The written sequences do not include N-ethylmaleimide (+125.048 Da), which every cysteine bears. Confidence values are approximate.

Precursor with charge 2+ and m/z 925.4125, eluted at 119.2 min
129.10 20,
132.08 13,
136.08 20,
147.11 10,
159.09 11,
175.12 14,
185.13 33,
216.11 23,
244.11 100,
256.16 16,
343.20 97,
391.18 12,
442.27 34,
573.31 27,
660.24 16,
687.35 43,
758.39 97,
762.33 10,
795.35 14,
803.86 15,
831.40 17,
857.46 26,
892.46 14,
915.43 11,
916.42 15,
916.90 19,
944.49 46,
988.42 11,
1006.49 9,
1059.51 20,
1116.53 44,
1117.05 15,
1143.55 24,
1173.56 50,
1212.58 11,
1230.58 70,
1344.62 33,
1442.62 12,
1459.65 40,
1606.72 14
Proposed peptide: GWFDNGGGDSVANMVSAR[Label:13C(6)15N(4)] (very strong)
Mods: a heavy SILAC label on R18 | Chemical formula: C71[13C]6H114N20[15N]4O27S | Calculated mass: 1848.8089 Da | Source protein: Replication protein A 70 kDa DNA-binding subunit (RPA1, Q24492) | Order not fixed by the main ion series: G1-W2
Ions assigned:
185.13  y1 +R[Label:13C(6)15N(4)]
256.16  y2 +A
343.20  y3 +S
442.27  y4 +V
573.31  y5 +M
687.35  y6 +N
758.39  y7 +A
857.46  y8 +V
944.49  y9 +S
1059.51  y10 +D
1116.53  y11 +G
1173.56  y12 +G
1230.58  y13 +G
1344.62  y14 +N
1459.65  y15 +D
1606.72  y16 +F
803.86  y16++
244.11  b2 +GW
391.18  b3 +F
1442.62  y15-NH3
795.35  y16-NH3++
660.24  b6-NH3
216.11  a2
916.42  prec-H2O++
916.90  prec-NH3++
159.09  immonium W

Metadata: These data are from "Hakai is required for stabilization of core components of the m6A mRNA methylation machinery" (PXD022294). The biological material was derived from Drosophila melanogaster. The sample: strain: S2R+; material: cells; silac mix: Hakai knockdown (heavy) vs lacZ control knockdown (light), forward. The digest was prepared with trypsin. Instrument: Q Exactive Plus; fragmentation: HCD.